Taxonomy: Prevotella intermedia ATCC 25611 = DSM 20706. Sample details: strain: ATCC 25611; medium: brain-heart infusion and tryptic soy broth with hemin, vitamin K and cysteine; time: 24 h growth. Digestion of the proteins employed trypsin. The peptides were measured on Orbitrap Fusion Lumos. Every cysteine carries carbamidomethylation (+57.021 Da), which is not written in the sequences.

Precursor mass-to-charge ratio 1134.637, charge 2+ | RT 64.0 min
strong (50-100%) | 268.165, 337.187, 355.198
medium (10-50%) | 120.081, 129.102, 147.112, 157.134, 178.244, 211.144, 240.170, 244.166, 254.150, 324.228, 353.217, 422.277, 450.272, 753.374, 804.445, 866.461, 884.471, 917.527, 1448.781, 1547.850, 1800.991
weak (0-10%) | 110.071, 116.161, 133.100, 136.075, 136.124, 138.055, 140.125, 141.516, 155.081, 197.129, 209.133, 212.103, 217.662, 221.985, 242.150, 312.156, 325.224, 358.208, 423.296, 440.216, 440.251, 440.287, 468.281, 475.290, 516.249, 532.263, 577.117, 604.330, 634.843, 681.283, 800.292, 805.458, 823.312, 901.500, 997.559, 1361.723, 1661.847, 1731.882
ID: [Delta:H(2)C(2)]-IQSIPGVVSTETLISLEQSIK, probability 85%
Modifications: an acetaldehyde adduct on the N-terminus; Intensity explained: 61%; Precursor neutral mass: 2267.259 Da
Assignments:
147.112	y_1 +K
475.290	y_4 +QSI
604.330	y_5 +E
804.445	y_7 +SL
917.527	y_8 +I
1448.781	y_13
1547.850	y_14 +V
1800.991	y_17 +PGV
268.165	b_2 +[Delta:H(2)C(2)]-IQ
355.198	b_3 +S
468.281	b_4 +I
129.102	y_1-H2O
337.187	b_3-H2O
450.272	b_4-H2O
240.170	a_2
440.287	a_4
155.081	internal-PG
211.144	internal-IP
254.150	internal-PGV
353.217	internal-PGVV
440.251	internal-PGVVS